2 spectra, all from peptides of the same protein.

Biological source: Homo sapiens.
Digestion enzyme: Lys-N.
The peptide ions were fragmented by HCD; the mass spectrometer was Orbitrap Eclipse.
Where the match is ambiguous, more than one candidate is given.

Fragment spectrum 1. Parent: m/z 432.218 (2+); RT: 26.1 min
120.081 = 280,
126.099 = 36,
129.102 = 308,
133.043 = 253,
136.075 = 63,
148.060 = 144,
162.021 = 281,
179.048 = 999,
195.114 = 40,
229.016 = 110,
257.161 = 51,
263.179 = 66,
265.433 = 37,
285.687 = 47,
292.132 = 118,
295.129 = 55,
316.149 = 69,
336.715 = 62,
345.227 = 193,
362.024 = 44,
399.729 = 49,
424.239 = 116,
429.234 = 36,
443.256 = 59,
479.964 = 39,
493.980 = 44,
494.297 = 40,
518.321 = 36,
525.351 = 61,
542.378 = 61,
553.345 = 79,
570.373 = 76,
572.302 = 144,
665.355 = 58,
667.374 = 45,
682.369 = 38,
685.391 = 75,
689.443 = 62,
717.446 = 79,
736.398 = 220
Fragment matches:
m/z 179.048: y1
m/z 133.043: immonium C(cam)
m/z 572.302: b5
m/z 292.132: y2
m/z 685.391: b6
m/z 316.149: SVE internal
m/z 443.256: b4
m/z 257.161: b2
m/z 667.374: b6-H2O
m/z 429.234: SVEL internal
Candidates, best first:
  KQSVELC[Carbamidomethyl] (confidence 0.95)

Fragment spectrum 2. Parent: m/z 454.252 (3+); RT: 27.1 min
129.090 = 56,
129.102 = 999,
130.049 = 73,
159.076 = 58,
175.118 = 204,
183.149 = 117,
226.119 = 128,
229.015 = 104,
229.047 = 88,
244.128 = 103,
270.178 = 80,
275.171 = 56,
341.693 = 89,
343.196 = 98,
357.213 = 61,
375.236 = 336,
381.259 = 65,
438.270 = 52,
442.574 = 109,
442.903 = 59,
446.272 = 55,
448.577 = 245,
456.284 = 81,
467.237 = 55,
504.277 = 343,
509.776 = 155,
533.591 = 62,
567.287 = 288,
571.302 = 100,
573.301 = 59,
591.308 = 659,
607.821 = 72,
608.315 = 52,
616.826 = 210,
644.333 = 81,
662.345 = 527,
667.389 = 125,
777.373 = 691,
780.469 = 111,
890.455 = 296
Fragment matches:
m/z 777.373: y7
m/z 591.308: y5
m/z 662.345: y6
m/z 504.277: y4
m/z 375.236: y3
m/z 890.455: y8
m/z 567.287: y10²⁺
m/z 448.577: parent-NH3³⁺
m/z 616.826: y11²⁺
m/z 175.118: y1
m/z 509.776: y9²⁺
m/z 244.128: y4-NH3²⁺
m/z 343.196: b3
m/z 341.693: b6-NH3²⁺
m/z 456.284: VDKL internal
m/z 644.333: y6-H2O
m/z 607.821: y11-H2O²⁺
m/z 357.213: DKL internal
m/z 573.301: y5-H2O
m/z 159.076: AS internal
m/z 608.315: y11-NH3²⁺
Candidates, best first:
  KVDKLDASESLR (confidence 0.99)

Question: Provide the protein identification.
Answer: Clathrin heavy chain 1 (CLTC, Q00610).